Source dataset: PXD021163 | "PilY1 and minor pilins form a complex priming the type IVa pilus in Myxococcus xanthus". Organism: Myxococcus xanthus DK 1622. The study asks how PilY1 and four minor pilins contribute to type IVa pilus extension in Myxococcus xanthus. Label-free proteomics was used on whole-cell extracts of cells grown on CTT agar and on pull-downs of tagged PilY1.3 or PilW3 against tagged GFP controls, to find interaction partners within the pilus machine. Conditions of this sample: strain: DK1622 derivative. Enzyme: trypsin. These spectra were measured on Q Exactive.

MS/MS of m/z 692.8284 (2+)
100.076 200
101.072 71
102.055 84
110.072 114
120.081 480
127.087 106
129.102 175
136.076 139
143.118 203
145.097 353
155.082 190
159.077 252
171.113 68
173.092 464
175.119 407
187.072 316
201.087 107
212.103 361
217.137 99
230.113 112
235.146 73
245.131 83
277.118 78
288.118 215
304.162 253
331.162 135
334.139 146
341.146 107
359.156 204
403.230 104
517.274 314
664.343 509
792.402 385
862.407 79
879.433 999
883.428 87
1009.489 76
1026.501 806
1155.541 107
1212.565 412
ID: ATGEFSQFNVER (99%)
Calculated monoisotopic mass: 1383.6419 Da; Explained intensity: 84%; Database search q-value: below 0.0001; Protein's organism: Myxococcus xanthus; Order not shown by the fragments: A1-T2
Peak assignments: {"101.072": "imm(Q)", "102.055": "imm(E)", "120.081": "imm(F)", "145.097": "a2", "155.082": "b2-H2O", "159.077": "internal TG", "173.092": "b2", "175.119": "y1", "187.072": "internal GE", "212.103": "b3-H2O", "230.113": "b3", "277.118": "internal EF", "288.118": "internal TGE", "304.162": "y2", "331.162": "a4", "334.139": "internal GEF", "341.146": "b4-H2O", "359.156": "b4", "403.230": "y3", "517.274": "y4", "664.343": "y5", "792.402": "y6", "862.407": "y7-NH3", "879.433": "y7", "1026.501": "y8", "1155.541": "y9", "1212.565": "y10"}